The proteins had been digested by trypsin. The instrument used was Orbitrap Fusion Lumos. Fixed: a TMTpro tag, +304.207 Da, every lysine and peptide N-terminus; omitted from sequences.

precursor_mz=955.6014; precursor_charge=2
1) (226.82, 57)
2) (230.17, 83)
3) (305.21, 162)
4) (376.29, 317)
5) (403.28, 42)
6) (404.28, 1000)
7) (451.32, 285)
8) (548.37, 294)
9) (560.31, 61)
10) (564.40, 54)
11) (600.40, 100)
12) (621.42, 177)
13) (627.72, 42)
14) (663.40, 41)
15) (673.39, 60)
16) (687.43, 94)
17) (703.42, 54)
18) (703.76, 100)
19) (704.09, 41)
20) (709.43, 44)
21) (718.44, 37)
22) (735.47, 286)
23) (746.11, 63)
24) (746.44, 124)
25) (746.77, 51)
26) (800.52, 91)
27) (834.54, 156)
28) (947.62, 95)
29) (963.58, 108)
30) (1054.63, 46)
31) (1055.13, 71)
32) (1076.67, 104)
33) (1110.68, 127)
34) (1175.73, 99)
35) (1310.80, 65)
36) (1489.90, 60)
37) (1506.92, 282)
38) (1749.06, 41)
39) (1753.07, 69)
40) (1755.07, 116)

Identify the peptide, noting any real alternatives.
VPVSIYLVNGIK
P(correct): 99%

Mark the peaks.
451.32 = y1; 564.40 = y2; 621.42 = y3; 735.47 = y4; 834.54 = y5; 947.62 = y6; 1110.68 = y7; 1310.80 = y9; 1506.92 = y11; 404.28 = b1; 600.40 = b3; 687.43 = b4; 800.52 = b5; 963.58 = b6; 1076.67 = b7; 1175.73 = b8; 718.44 = y4-NH3; 1489.90 = y11-NH3; 376.29 = a1; 560.31 = internal PVSIY; 673.39 = internal PVSIYL; 305.21 = intact tag

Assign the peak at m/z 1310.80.
The signal at m/z 1310.80 corresponds to y9, namely the last 9 residues (SIYLVNGIK), charge 1+.

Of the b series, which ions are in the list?
b1, b3, b4, b5, b6, b7 and b8.

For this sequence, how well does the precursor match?
Theory gives m/z 955.6022; the error is then -0.8 ppm.

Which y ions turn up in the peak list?
y1, y2, y3, y4, y5, y6, y7, y9 and y11.